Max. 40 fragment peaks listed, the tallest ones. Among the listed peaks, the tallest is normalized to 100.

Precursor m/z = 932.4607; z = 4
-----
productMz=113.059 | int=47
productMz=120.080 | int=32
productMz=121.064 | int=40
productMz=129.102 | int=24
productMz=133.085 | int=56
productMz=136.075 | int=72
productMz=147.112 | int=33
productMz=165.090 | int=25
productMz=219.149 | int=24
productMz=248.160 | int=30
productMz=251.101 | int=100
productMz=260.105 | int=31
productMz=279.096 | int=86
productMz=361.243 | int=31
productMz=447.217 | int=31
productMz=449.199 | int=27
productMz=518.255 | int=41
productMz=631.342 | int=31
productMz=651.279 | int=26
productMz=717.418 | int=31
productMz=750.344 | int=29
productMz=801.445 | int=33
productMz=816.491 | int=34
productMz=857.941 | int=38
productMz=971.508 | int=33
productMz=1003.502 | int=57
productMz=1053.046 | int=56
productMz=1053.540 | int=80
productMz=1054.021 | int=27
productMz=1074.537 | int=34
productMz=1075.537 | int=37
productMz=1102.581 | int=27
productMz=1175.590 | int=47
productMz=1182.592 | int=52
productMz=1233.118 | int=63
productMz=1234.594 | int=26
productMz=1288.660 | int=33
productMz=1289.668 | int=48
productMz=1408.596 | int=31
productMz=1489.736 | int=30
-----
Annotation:
* 147.112 = y1
* 248.160 = y2
* 361.243 = y3
* 717.418 = y6
* 816.491 = y7
* 857.941 = y15(2+)
* 971.508 = y17(2+)
* 1053.046 = y18(2+)
* 1102.581 = y19(2+)
* 1182.592 = y20(2+)
* 1233.118 = y21(2+)
* 1289.668 = y22(2+)
* 279.096 = b2
* 449.199 = b4
* 651.279 = b6
* 750.344 = b7
* 129.102 = y1-H2O
* 251.101 = a2
* 260.105 = int(C[Carbamidomethyl]V)
* 136.075 = Imm-Y
* 1053.540 = y18(2+) iso1
Peptide: DYIGMAVVDGQLTC[Carbamidomethyl]VYNLGDREAELQVDQILTK
Chance of being right: 0.99
Theoretical neutral mass: 3725.8281 Da
Bonds covered: 16 of 32
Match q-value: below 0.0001
Protein match: Laminin subunit alpha-3 (LAMA3, Q16787)
Residues: 2447-2479
Precursor neutral mass: 3725.814 Da

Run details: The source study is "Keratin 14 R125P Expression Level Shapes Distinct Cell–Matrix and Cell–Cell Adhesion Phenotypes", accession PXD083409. Origin (species): Homo sapiens. Recorded for this sample: material: integrin adhesion complexes from keratinocytes; time: 72 h culture; extract: DTBP-crosslinked integrin adhesion complex isolation, in-gel trypsin digestion. Enzyme used for proteolysis: trypsin. Instrument of acquisition: Q Exactive HF.